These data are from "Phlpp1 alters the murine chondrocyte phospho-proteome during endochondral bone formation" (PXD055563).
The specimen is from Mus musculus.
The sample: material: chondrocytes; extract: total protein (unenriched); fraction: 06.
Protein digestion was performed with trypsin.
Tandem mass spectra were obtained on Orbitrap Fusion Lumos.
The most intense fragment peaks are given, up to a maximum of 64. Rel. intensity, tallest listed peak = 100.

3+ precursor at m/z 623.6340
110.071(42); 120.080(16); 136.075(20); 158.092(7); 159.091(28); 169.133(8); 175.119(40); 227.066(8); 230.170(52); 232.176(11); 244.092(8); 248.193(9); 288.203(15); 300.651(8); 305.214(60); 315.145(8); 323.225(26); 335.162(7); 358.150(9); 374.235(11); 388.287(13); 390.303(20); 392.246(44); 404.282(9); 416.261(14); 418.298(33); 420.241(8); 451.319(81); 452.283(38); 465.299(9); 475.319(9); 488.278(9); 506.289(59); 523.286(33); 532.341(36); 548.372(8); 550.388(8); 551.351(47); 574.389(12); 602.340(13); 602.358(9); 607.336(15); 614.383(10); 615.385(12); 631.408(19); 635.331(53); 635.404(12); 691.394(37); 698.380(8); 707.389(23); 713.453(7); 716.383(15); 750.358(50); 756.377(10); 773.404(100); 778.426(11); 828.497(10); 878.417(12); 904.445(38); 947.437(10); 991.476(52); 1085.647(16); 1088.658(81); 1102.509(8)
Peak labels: y6+ (773.40); cleaved tag (305.21); b2+ (506.29); b3+ (635.33); y8+ (991.48); b4+ (750.36); b1+ (392.25); y1+ (175.12); y7+ (904.45); imm. W (159.09); y2+ (288.20); y5+ (716.38); a3+ (607.34); y3+ (416.26); y4+ (602.34); b5+ (878.42); b6-H2O+ (947.44); y6-NH3+ (756.38); b2-H2O+ (488.28); internal GNW (358.15); y9-NH3+ (1102.51); y1-NH3+ (158.09)
Top candidate: [+304.2071]-SNEDQSMGNWQIR (0.99)
Mods: a TMTpro tag on the N-terminus
Precursor error: -0.3 ppm
Matched intensity: 44%
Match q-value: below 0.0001
Organism: Mus musculus
Order taken from the database: none